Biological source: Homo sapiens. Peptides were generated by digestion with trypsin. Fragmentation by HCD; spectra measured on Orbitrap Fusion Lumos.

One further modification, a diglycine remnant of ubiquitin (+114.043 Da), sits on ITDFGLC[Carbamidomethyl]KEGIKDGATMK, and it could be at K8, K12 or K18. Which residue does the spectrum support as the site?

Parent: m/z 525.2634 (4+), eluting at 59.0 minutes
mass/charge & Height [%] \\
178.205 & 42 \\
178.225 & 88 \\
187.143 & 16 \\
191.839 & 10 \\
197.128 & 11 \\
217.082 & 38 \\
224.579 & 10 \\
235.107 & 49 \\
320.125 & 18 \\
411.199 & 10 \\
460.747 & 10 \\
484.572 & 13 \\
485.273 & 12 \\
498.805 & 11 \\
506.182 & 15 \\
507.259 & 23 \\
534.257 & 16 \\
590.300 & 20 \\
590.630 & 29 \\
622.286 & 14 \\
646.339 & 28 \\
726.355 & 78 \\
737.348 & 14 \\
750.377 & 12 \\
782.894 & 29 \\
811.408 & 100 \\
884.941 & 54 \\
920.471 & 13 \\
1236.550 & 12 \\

Evidence: y9^2 at 460.747 and y7 at 750.377. Fits K8. Does not fit K12. Fits K8, not K18: y5 at 507.259, y6 at 622.286 and y7 at 750.377. It sits on K8: ITDFGLC[Carbamidomethyl]K[GG]EGIKDGATMK.

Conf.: very strong
Annotated peaks:
187.143: a2
197.128: b2-H2O
217.082: int TD
320.125: int DFG
460.747: y9^2
484.572: y12^3
507.259: y5
534.257: b5
590.300: y15^3
590.630: y15^3 13C
622.286: y6
646.339: y11^2
726.355: y12^2
750.377: y7
782.894: y13^2
811.408: y14^2
884.941: y15^2